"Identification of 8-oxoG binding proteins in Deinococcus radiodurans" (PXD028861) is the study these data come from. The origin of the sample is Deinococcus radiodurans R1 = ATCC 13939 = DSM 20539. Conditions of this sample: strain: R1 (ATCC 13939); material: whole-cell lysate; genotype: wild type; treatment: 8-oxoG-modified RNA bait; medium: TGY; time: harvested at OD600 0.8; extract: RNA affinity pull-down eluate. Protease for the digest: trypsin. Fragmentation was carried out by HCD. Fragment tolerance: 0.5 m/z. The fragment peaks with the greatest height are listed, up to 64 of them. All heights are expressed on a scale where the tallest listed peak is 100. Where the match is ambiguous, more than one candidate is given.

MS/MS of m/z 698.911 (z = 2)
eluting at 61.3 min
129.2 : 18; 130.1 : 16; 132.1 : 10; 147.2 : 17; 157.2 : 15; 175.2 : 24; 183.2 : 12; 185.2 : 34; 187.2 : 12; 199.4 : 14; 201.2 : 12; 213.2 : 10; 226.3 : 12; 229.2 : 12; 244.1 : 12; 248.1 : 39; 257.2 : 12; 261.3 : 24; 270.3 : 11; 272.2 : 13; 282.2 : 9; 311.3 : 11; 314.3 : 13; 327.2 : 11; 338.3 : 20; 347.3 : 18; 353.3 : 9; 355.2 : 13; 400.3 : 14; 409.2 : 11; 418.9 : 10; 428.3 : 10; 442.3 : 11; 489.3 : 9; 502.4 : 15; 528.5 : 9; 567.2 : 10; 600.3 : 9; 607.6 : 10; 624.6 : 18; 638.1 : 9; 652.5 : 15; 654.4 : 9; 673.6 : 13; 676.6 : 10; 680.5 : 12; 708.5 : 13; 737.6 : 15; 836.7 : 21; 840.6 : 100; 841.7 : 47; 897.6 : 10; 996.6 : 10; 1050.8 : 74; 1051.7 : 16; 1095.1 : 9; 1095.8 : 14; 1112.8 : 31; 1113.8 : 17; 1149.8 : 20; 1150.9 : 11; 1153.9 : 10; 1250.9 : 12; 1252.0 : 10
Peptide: RIPQELVVDVTK
Chance of being right: 99%
PTMs: none | Molecular formula: C62H109N17O19 | Calculated mass: 1395.8086 Da | Backbone bonds with an ion: 7 of 11 | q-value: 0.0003 | Protein: Large ribosomal subunit protein bL25 (rplY, Q9RX88) | Position in protein: 129-140
Ions assigned:
mz,ion
1050.8,b9
248.1,y2
836.7,b7
1149.8,b10
347.3,y3
129.2,a1 or y1-H2O
624.6,b5
147.2,y1
1051.7,b9 M+1
737.6,b6
1250.9,b11
270.3,b2
1150.9,b10 M+1
1252.0,b11 M+1
607.6,b5-NH3